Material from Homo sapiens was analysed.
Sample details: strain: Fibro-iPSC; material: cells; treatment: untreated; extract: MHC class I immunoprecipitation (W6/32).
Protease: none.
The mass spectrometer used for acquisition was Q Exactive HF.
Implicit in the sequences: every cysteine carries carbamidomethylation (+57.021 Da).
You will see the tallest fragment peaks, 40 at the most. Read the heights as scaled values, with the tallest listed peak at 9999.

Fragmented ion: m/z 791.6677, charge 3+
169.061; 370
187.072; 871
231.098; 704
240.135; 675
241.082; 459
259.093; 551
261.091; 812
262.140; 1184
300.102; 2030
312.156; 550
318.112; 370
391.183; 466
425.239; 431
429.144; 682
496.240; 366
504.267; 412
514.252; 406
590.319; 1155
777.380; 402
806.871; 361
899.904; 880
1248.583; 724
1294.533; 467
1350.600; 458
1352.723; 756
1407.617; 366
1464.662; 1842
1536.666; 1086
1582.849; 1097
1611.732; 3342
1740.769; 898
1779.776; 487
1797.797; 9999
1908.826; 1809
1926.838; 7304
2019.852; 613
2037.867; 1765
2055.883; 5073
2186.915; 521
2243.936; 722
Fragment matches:
- y2, 262.140
- y3, 391.183
- y4, 504.267
- y7, 777.380
- y11, 1248.583
- y13, 1464.662
- y14, 1611.732
- y15, 1740.769
- y16, 1797.797
- y17, 1926.838
- y18, 2055.883
- y19, 2186.915
- y20, 2243.936
- b2, 187.072
- b3, 318.112
- y16-H2O, 1779.776
- y17-H2O, 1908.826
- y18-H2O, 2037.867
- b2-H2O, 169.061
- b3-H2O, 300.102
- b4-H2O, 429.144
- int(EE-CO), 231.098
- int(EE-H2O), 241.082
- int(EE), 259.093
- int(ME), 261.091
Best match: EGMEEGEFSEAREDMAALEKD (99%)
Calculated monoisotopic mass: 2371.9784 Da
Error: +1.2 ppm
Share of listed intensity explained: 82%
Bond coverage: 13 of 20
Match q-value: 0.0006
Measured neutral mass: 2371.981 Da
Stretches of unproven order: S9-E10, A11-D14, M15-A17, K20-D21